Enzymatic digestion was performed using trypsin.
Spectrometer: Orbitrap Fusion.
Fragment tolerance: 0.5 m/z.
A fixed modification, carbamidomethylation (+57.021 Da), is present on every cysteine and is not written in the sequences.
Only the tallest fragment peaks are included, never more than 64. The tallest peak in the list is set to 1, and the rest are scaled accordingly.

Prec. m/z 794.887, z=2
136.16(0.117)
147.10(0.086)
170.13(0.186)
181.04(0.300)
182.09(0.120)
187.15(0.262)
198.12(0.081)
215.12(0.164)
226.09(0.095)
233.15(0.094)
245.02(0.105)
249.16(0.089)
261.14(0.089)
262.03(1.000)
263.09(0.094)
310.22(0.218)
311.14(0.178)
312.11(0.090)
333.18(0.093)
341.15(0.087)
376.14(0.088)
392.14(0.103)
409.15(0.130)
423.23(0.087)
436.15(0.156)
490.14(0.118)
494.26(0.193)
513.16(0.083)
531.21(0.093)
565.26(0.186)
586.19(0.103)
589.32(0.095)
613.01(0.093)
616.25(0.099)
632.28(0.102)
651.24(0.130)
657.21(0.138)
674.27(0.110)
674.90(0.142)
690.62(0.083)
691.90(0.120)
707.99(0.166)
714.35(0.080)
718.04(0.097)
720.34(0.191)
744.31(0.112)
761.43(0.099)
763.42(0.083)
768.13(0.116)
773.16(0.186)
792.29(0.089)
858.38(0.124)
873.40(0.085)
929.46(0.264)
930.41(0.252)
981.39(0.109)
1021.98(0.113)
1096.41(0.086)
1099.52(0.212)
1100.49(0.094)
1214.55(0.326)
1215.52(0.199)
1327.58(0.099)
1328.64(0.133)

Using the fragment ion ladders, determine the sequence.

Converting the precursor at m/z 794.887 (2+) to neutral mass gives 1587.759 Da.

For the y series, read from the C-terminus and start from water plus a proton (19.018):
y1 147.10: +128.08 = K/Q
y2 310.22: +163.12 = Y
y3 423.23: +113.01 = L/I
y4 494.26: +71.03 = A
y5 657.21: +162.95 = Y
y6 744.31: +87.10 = S
y7 858.38: +114.07 = N
y8 929.46: +71.08 = A
y10 1099.52: +170.06 = a gap that may be A + V, or G + L/I (this step gives no order)
y11 1214.55: +115.03 = D
y12 1327.58: +113.03 = L/I
Interval from the last y ion to the full peptide (MH+): 261.19 = a gap that may be C(+57.02) + T, or F + N, or M(+15.99) + N (this step gives no order)

In the b series, reading runs from the N-terminus and begins at a proton (1.007):
b2 262.03: +261.02 = a gap that may be C(+57.02) + T, or F + N, or M(+15.99) + N (this step gives no order)
b4 490.14: +228.11 = a gap that may be D + L/I, or E + V, or M + P, or N + N (this step gives no order)

Together the steps give [261.02 Da]LD[170.06 Da]ANSYALY(K/Q), with each open stretch written as its mass. L is written for L/I.

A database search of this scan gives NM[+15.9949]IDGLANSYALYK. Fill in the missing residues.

261.02 = NM[+15.9949] (calculated 261.078)
170.06 = GL (calculated 170.106)
Whole peptide: calculated 1587.760 Da, measured 1587.759.

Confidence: 0.99
Fragment matches:
b2	262.03
y11	1214.55
y8	929.46
y2	310.22
y10	1099.52
y11 13C	1215.52
y4	494.26
y5	657.21
y7	858.38
b4	490.14
Y immonium	136.16
y6	744.31
b2-NH3	245.02
a6	632.28
y12	1327.58
y10 13C	1100.49
y3	423.23
y1	147.10
b7-NH3	714.35